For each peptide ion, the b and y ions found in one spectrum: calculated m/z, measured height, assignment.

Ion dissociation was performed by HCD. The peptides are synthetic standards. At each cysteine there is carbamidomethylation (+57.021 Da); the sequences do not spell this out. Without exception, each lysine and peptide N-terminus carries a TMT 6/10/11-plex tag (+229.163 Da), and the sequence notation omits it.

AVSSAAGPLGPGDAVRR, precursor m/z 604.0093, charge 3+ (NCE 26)
175.1190:17 <y1>
251.1664:100 <y4²⁺>
301.2073:6 <b1>
308.6799:2 <y5²⁺>
385.7170:17 <y7²⁺>
400.2757:5 <b2>
414.2278:15 <y8²⁺>
501.3256:3 <y4>
519.2961:14 <y10²⁺>
547.8069:9 <y11²⁺>
583.3254:7 <y12²⁺>
645.3769:10 <b5>
705.8760:7 <y15²⁺>
716.4140:10 <b6>
755.4102:7 <y16²⁺>
770.4268:9 <y7>
773.4355:28 <b7>
818.4544:21 <b16²⁺>
827.4482:29 <y8>
983.5723:5 <b9>
1040.5938:5 <b10>
1309.6949:15 <b13>

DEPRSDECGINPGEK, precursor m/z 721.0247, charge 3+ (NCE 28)
330.1999:35 <y4²⁺>
345.1971:21 <b1>
364.2004:5 <b4²⁺>
376.2757:21 <y1>
387.2214:13 <y5²⁺>
407.7165:3 <b5²⁺>
465.2299:68 <b6²⁺>
474.2397:66 <b2>
505.3183:4 <y2>
529.7512:21 <b7²⁺>
562.3398:11 <y3>
609.7665:7 <b8²⁺>
638.2773:9 <b9²⁺>
659.3926:65 <y4>
694.8193:34 <b10²⁺>
751.8408:100 <b11²⁺>
773.4355:23 <y5>
800.3672:4 <b12²⁺>
828.8779:3 <b13²⁺>
844.4172:83 <y13²⁺>
893.3992:13 <b14²⁺>
908.9385:13 <y14²⁺>
1103.5717:4 <y8>
1232.6143:7 <y9>

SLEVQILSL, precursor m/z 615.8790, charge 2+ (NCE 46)
132.1019:7 <y1>
219.1339:12 <y2>
317.2022:11 <b1>
430.2863:18 <b2>
559.3289:100 <b3>
658.3973:49 <b4>
786.4559:43 <b5>
899.5400:2 <b6>